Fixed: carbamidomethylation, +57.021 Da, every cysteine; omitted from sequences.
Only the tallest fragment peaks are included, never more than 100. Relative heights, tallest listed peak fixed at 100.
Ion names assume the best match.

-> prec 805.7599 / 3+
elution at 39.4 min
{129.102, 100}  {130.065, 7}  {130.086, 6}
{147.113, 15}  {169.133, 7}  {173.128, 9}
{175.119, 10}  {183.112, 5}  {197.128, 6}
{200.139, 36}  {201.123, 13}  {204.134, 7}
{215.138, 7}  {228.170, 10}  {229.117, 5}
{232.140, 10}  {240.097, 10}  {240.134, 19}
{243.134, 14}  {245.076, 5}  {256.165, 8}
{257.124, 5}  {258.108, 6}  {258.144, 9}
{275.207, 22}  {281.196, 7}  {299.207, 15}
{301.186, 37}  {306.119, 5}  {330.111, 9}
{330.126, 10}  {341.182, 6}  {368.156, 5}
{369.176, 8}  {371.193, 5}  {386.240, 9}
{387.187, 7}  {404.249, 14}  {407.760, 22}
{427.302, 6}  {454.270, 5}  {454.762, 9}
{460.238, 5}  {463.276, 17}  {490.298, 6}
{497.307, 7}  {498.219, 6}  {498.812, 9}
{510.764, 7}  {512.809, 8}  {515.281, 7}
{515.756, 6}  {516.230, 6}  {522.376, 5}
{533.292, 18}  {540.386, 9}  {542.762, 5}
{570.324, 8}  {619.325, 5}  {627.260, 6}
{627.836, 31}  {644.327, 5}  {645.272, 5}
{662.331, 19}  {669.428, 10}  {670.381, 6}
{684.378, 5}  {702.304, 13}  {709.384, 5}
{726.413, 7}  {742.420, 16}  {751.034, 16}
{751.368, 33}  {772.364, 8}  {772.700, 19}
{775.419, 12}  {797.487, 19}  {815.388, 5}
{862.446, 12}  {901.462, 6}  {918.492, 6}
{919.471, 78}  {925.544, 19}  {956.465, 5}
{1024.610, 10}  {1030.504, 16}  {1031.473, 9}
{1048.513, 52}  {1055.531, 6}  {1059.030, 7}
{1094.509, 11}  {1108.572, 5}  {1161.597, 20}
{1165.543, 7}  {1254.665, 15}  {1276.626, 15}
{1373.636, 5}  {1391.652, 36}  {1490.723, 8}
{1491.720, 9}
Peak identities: 147.113: y1 +K | 275.207: y2 +K | 404.249: y3 +E | 533.292: y4 +Q[+0.9840] | 662.331: y5 +E | 775.419: y6 +L | 862.446: y7 +S | 919.471: y8 +G | 460.238: y8(2+) | 1048.513: y9 +E | 1161.597: y10 +L | 1276.626: y11 +D | 1391.652: y12 +D | 1490.723: y13 +V | 1059.030: y18(2+) | 1108.572: y19(2+) +V | 200.139: b2 +AK | 299.207: b3 +V | 427.302: b4 +K | 540.386: b5 +L | 669.428: b6 +E | 797.487: b7 +Q | 925.544: b8 +Q | 463.276: b8(2+) | 1024.610: b9 +V | 512.809: b9(2+) | 570.324: b10(2+) +D | 1254.665: b11 +D | 627.836: b11(2+) | 684.378: b12(2+) +L | 129.102: y1-18 | 130.086: y1-17 | 386.240: y3-18 | 515.281: y4-18 | 258.144: y4-18(2+) | 644.327: y5-18 | 901.462: y8-18 | 1030.504: y9-18 | 515.756: y9-18(2+) | 1373.636: y12-18 | 183.112: b2-17 | 281.196: b3-18 | 522.376: b5-18 | 454.270: b8-18(2+) | 454.762: b8-17(2+) | 619.325: b11-17(2+) | 173.128: internal SL-28 | 201.123: internal SL | 215.138: internal LE-28 | 228.170: internal KV | 229.117: internal DL | 240.097: internal EQ-18 | 243.134: internal LE | 257.124: internal QQ | 258.108: internal EQ | 330.126: internal VDD | 369.176: internal Q[+0.9840]EK-18 | 371.193: internal LEQ | 387.187: internal Q[+0.9840]EK | 516.230: internal EQ[+0.9840]EK | 1491.720: y13+i
Shortlist:
#1 AKVKLEQQVDDLEGSLEQ[+0.9840]EKK - 99%
Formula: C103H175N27O39 | Calculated mass: 2414.2540 Da | Error: +1.6 ppm | Explained intensity: 69% | Species: Homo sapiens | Precursor neutral mass: 2414.258 Da | Stretches of unproven order: A1-K2

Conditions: The specimen is from Homo sapiens. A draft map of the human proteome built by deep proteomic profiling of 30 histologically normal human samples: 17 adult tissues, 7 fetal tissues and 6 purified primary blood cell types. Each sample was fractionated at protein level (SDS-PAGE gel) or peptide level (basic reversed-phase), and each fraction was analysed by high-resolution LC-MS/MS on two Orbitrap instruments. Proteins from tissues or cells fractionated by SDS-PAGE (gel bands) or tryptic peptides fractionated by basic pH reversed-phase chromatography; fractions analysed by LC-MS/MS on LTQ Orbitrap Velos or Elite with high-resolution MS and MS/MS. Sample conditions: clinical group: histologically normal; time: fetal; material: heart; extract: basic reversed-phase peptide fractionation; method: basic reversed-phase fractionation, LTQ Orbitrap Elite; fraction: 05. The enzyme used for digestion was trypsin. Dissociation method: HCD.